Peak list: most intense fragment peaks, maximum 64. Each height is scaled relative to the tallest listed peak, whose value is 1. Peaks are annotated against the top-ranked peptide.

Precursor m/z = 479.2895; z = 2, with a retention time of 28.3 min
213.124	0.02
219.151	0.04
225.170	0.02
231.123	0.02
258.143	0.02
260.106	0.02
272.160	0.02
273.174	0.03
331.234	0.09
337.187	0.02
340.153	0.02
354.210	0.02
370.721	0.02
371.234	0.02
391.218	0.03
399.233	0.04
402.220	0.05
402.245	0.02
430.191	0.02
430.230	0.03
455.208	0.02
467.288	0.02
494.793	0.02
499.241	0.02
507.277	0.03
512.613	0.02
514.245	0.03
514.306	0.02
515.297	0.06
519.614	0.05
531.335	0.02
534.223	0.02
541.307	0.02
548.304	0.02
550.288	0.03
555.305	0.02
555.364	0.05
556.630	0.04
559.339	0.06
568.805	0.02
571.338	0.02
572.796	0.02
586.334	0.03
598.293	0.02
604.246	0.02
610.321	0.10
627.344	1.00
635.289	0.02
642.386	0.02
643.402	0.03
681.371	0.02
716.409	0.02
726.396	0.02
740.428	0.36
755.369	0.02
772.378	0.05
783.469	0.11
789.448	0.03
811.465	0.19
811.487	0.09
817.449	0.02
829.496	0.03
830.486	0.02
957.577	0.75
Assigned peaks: 331.234 (y3) | 559.339 (y5) | 399.233 (b3) | 627.344 (b5) | 740.428 (b6) | 370.721 (b6^2) | 811.465 (b7) | 783.469 (y7-H2O) | 610.321 (b5-NH3) | 371.234 (a3) | 957.577 (parent)
Proposed peptide: RLELDIAK
How sure: likely, 70%
Also possible: none close

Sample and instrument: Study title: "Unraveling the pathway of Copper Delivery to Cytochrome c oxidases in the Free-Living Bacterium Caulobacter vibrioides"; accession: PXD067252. Origin (species): Caulobacter vibrioides NA1000. The sample: strain: NA1000; material: whole cells. Proteolysis: trypsin. The experiment used timsTOF Pro as its mass spectrometer.